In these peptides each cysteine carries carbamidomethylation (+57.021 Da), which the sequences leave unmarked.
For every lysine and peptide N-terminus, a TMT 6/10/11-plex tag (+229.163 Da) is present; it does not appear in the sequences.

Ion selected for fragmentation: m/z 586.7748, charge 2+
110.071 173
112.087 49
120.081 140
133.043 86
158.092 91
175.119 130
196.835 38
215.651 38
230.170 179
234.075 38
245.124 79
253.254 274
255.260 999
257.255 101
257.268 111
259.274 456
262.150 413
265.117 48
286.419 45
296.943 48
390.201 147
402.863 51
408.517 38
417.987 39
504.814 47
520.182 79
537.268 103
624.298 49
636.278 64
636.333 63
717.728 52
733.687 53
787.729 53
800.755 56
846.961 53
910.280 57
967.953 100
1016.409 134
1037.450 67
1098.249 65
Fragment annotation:
- 175.119: y1
- 262.150: y2
- 636.278: y5
- 390.201: b1
- 537.268: b2
- 636.333: b3
- 158.092: y1-NH3
- 245.124: y2-NH3
- 520.182: y4-NH3
- 112.087: imm. R-NH3
- 120.081: imm. F
- 133.043: imm. C(cam)
- 230.170: tag ion
Interpretation: CFVCDSR
Conf.: 0.98
Chemical formula: C45[13C]4H78N13[15N]O15S2 | Calculated monoisotopic mass: 1171.5317 Da | Backbone bonds with an ion: 5 of 6 | Protein match: Laminin, beta 1 (MGAL_10B068290, A0A8B6D042) | Protein's organism: Mytilus galloprovincialis | Observed mass: 1171.535 Da | Order taken from the database: C4-D5

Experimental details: This one is from Mytilus galloprovincialis. The proteins underwent trypsin digestion. The measurements were made on LTQ Orbitrap Elite.